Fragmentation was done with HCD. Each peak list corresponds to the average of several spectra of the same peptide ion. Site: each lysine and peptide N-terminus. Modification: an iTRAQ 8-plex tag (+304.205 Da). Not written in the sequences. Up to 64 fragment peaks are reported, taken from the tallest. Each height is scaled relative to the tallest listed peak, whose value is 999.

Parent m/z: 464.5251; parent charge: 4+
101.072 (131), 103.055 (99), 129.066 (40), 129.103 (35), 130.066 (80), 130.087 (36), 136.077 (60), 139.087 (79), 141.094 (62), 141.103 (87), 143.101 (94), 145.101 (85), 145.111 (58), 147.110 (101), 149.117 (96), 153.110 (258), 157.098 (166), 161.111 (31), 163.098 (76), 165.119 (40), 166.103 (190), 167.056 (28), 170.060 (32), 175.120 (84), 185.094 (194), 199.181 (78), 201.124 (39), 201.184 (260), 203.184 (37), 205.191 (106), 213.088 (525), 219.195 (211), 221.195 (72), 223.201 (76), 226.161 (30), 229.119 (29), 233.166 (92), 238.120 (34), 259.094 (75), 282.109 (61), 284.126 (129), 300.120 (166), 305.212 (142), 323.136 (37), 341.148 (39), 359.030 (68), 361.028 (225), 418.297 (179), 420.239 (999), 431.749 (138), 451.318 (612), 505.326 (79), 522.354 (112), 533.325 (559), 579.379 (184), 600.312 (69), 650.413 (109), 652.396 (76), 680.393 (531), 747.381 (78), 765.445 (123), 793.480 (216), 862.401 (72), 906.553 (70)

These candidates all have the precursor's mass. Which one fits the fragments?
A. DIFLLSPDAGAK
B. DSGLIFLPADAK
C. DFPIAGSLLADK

Answer: A

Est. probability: 99%
Peak annotations: 420.239 [b1] | 451.318 [y1] | 533.325 [b2] | 680.393 [b3] | 213.088 [int(PD)] | 793.480 [b4] | 185.094 [int(SP)] | 579.379 [y3] | 157.098 [int(SP-CO)] | 300.120 [int(SPD)] | 305.212 [tag ion] | 431.749 [y6++] | 101.072 [int(AG-CO)] | 284.126 [int(PDA)] | 765.445 [y5] | 522.354 [y2] | 650.413 [y4] | 505.326 [a2] | 652.396 [a3] | 906.553 [b5] | 282.109 [int(SPD-H2O)] | 129.066 [int(AG)] | 201.124 [int(LS)] | 341.148 [int(PDAG)] | 226.161 [y1++]